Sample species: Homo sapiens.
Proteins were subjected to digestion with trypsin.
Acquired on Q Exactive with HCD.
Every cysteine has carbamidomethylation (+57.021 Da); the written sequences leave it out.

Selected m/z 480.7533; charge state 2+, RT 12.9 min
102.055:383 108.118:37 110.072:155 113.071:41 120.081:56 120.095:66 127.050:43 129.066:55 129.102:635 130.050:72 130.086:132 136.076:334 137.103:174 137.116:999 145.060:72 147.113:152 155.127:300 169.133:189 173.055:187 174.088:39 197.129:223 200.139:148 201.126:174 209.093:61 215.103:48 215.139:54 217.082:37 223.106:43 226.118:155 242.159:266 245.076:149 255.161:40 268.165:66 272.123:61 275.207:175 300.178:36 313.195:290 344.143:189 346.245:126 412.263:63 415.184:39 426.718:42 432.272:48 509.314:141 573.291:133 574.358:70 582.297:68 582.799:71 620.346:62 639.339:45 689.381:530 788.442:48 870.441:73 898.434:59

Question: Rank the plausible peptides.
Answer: DGVDEVAKK
ID confidence: 0.99

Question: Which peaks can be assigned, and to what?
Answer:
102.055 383 Imm-E
108.118 37 unknown
110.072 155 unknown
113.071 41 unknown
120.081 56 unknown
120.095 66 unknown
127.050 43 unknown
129.066 55 unknown
129.102 635 y1-H2O
130.050 72 unknown
130.086 132 y1-NH3
136.076 334 unknown
137.103 174 unknown
137.116 999 unknown
145.060 72 a2
147.113 152 y1
155.127 300 unknown
169.133 189 unknown
173.055 187 b2
174.088 39 unknown
197.129 223 unknown
200.139 148 unknown
201.126 174 unknown
209.093 61 unknown
215.103 48 unknown
215.139 54 unknown
217.082 37 unknown
223.106 43 unknown
226.118 155 unknown
242.159 266 unknown
245.076 149 unknown
255.161 40 unknown
268.165 66 unknown
272.123 61 b3
275.207 175 y2
300.178 36 unknown
313.195 290 unknown
344.143 189 unknown
346.245 126 y3
412.263 63 unknown
415.184 39 unknown
426.718 42 unknown
432.272 48 unknown
509.314 141 unknown
573.291 133 unknown
574.358 70 y5
582.297 68 unknown
582.799 71 unknown
620.346 62 unknown
639.339 45 unknown
689.381 530 y6
788.442 48 y7
870.441 73 unknown
898.434 59 unknown

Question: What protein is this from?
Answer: Poly [ADP-ribose] polymerase 1 (PARP1, P09874), residues 214 to 222.

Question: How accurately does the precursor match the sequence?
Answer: -0.3 ppm, based on a calculated m/z of 480.7535.

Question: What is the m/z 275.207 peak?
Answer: The signal at m/z 275.207 is annotated y2: the last 2 residues (KK), charge 1+.